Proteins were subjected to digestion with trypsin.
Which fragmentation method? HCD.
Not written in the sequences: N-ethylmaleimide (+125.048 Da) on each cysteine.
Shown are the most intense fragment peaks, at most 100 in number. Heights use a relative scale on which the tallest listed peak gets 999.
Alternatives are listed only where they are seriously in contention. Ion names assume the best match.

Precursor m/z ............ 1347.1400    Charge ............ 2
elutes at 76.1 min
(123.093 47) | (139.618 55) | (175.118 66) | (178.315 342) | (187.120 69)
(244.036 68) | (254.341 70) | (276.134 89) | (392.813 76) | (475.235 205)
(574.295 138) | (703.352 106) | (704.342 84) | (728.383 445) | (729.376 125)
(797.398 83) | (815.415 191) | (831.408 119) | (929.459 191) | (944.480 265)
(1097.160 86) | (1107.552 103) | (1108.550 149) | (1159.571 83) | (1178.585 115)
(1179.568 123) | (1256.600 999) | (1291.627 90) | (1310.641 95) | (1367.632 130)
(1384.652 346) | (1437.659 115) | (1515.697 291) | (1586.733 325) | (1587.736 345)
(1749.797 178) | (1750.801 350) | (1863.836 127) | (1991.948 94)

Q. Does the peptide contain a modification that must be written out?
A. Modifications to report: none.

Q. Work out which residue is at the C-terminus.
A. Arginine [R].

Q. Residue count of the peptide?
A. 24 residues.

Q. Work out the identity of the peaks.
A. 175.118 = y1+ +R, 728.383 = y6+, 815.415 = y7+ +S, 929.459 = y8+ +N, 1256.600 = y11+ +PTE, 1384.652 = y12+ +Q, 1515.697 = y13+ +M, 1586.733 = y14+ +A, 1749.797 = y15+ +Y, 276.134 = b3+ +FGA, 475.235 = b5+ +AQ, 574.295 = b6+ +V, 703.352 = b7+ +E, 831.408 = b8+ +Q, 944.480 = b9+ +L, 1107.552 = b10+ +Y, 1178.585 = b11+ +A, 1437.659 = b13+ +MQ, 797.398 = y7-H2O+, 1367.632 = y12-NH3+, 1291.627 = b12-H2O+, 1587.736 = y14+ isotope, 1750.801 = y15+ isotope

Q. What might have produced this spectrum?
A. FGAAQVEQLYAMQPTENSPGVWNR (0.99)

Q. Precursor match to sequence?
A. Theoretical m/z = 1347.1425, thus error = -1.8 ppm.

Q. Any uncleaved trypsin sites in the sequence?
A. None.

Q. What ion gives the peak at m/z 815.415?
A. That peak, m/z 815.415, is y7+: the last 7 residues (SPGVWNR), charge 1+.

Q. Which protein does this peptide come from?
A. Multifunctional fusion protein (RHTO0S_02e08922g, A0A061AHE0, Rhodotorula toruloides), residues 156 to 179; the same sequence is also encoded elsewhere (other genes: 1).